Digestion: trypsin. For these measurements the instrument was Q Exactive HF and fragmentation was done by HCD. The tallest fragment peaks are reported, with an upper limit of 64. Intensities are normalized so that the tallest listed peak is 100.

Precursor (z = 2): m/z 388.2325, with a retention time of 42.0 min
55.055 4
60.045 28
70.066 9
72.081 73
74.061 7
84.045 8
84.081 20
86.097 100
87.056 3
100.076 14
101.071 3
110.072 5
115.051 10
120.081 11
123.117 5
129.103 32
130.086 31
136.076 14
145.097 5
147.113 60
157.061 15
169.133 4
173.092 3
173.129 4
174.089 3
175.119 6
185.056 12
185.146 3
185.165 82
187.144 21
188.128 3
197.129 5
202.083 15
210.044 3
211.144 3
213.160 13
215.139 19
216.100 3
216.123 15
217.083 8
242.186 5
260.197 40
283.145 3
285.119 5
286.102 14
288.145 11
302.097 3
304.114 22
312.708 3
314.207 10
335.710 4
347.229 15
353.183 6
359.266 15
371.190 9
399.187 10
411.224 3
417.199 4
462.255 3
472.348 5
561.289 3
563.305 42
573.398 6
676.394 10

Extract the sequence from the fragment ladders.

The precursor's neutral mass is 774.450 Da, given m/z 388.2325 and charge 2+.

y ions: C-terminus first, starting mass water plus a proton (19.018):
y1 147.113: +128.095 = K
y2 260.197: +113.084 = L/I
y3 347.229: +87.032 = S
y4 462.255: +115.026 = D
y5 563.305: +101.050 = T
y6 676.394: +113.089 = L/I
Delta (MH+ - last y): 99.06 = V

Starting from a proton (1.007), the b series reads from the N-terminus:
b2 213.160: +212.153 = a gap that may be L/I + V (this step gives no order)
b3 314.207: +101.047 = T

Match: VITDSIK, calculated mass 774.449 Da. The mass differences alone cannot distinguish L from I.

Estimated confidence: almost certain
Assignments: 60.045: imm. S, 72.081: imm. V, 74.061: imm. T, 84.081: imm. K-NH3, 86.097: imm. L/I, 129.103: y1-H2O, 130.086: y1-NH3, 147.113: y1, 185.165: a2, 187.144: internal IT-CO, 197.129: internal IT-H2O, 213.160: b2, 215.139: internal IT, 217.083: internal TD, 242.186: y2-H2O, 260.197: y2, 286.102: internal TDS-H2O, 304.114: internal TDS, 314.207: b3, 347.229: y3, 411.224: b4-H2O, 417.199: internal ITDS, 462.255: y4, 563.305: y5, 676.394: y6